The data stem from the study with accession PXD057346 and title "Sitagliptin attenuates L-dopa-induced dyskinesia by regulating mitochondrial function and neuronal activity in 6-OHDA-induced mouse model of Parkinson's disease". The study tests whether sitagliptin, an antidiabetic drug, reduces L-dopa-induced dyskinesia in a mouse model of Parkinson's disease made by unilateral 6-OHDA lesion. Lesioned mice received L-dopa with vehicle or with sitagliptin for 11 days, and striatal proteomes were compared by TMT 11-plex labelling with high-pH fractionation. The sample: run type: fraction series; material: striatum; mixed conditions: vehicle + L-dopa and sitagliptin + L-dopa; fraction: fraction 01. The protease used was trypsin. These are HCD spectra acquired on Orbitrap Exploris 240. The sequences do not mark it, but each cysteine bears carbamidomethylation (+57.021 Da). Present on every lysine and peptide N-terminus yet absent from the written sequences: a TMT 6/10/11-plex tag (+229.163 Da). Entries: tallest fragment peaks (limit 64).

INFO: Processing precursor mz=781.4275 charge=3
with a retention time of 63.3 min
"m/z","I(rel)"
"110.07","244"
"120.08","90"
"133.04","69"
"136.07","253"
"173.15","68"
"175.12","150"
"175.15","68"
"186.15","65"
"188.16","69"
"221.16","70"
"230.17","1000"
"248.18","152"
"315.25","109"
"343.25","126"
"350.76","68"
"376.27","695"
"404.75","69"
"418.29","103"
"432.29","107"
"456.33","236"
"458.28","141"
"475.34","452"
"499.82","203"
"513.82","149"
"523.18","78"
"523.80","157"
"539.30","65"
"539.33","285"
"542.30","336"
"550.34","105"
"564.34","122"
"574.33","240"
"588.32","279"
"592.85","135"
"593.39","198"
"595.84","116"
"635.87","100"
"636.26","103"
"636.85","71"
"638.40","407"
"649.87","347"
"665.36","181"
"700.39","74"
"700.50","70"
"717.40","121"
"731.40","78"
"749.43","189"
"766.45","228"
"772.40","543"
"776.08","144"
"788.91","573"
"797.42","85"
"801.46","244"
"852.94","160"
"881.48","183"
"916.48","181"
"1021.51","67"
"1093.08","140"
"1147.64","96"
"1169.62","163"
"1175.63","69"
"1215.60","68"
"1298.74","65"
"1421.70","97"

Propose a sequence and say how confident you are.
1. LKYYTGNYDQYVK (very strong, 99%)

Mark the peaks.
y1+ 376.27, y2+ 475.34, y3+ 638.40, y4+ 766.45, y5+ 881.48, y8+ 1215.60, b1+ 343.25, b2+ 700.50, b2++ 350.76, b3++ 432.29, b4++ 513.82, b5++ 564.34, b6++ 592.85, b7+ 1298.74, b7++ 649.87, b8++ 731.40, b9++ 788.91, b10++ 852.94, y4-NH3+ 749.43, a1+ 315.25, immonium Y 136.07, whole tag 230.17

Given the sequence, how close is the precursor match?
By calculation the m/z is 781.4382, which means an error of -13.6 ppm.